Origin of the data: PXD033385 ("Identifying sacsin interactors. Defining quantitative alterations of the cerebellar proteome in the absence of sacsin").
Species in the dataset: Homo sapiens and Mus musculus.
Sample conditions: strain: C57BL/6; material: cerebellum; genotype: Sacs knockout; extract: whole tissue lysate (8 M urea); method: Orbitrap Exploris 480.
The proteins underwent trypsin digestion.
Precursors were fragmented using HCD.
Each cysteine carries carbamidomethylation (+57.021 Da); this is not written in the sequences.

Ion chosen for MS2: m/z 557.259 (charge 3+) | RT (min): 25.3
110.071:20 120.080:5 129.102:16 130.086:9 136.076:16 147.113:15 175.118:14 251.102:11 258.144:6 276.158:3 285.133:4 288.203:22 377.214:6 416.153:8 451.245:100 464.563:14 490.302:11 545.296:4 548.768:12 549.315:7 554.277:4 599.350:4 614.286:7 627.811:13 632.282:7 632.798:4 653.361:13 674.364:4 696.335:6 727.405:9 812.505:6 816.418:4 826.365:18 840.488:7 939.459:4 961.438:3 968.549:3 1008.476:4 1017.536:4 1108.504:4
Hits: {"DYHFVTSREQMEK": "99%"}
Intensity explained: 37%; Cleavages seen: 7 of 12; Measured neutral mass: 1668.755 Da; Order taken from the database: D1-Y2, T6-Q10
Fragment annotation:
Imm-H: 110.071
Imm-Y: 136.076
y1-H2O: 129.102
y1: 147.113
y11 3+: 464.563
y10 2+: 627.811
a2: 251.102
y1-NH3: 130.086
b3: 416.153
b10 2+: 632.282
y2-H2O: 258.144
y11 2+: 696.335
Imm-F: 120.080
y9 2+: 554.277
y8: 1008.476
y2: 276.158